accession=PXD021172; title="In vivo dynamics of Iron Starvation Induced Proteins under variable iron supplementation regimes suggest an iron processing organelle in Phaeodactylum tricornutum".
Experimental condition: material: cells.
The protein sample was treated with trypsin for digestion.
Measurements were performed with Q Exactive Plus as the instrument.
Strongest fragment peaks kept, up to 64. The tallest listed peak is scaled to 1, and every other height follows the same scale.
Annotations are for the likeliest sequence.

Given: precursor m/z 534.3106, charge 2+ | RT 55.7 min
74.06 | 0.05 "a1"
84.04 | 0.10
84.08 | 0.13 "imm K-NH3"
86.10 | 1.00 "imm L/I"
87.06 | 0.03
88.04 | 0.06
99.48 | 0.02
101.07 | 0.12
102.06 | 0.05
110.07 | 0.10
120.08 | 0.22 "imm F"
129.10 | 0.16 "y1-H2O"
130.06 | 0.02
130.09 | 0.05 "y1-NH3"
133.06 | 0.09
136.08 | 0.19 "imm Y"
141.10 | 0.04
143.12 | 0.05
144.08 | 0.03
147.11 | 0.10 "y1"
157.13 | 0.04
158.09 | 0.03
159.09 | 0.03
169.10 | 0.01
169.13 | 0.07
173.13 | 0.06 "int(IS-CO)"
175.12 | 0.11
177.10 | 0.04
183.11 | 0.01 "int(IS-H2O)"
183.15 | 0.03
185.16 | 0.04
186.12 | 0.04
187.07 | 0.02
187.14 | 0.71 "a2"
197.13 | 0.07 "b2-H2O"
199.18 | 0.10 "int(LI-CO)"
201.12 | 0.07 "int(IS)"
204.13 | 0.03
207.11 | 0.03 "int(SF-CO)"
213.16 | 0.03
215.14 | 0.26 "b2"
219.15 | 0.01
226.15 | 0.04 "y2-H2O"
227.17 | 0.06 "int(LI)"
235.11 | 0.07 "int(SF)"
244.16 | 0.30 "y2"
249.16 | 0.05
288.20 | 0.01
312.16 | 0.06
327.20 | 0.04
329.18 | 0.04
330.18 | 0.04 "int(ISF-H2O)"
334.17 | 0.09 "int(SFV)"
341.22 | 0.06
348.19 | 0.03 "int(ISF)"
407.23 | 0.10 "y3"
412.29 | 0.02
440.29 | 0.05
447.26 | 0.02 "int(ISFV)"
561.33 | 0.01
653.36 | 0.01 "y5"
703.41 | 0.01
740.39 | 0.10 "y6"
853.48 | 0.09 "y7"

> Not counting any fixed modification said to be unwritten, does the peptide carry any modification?
No.

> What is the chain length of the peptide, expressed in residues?
The peptide is 9 residues long.

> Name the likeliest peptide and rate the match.
#1 TLISFVYPK (confidence 99%)

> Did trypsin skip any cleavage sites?
It has none.

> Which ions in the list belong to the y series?
y1, y2, y3, y5, y6 and y7.

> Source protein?
NAD(P) transhydrogenase, mitochondrial (PHATRDRAFT_23552, B7GC36), residues 136 to 144.

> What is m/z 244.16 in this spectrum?
You are looking at y2 at m/z 244.16, which corresponds to the last 2 residues (PK), charge 1+.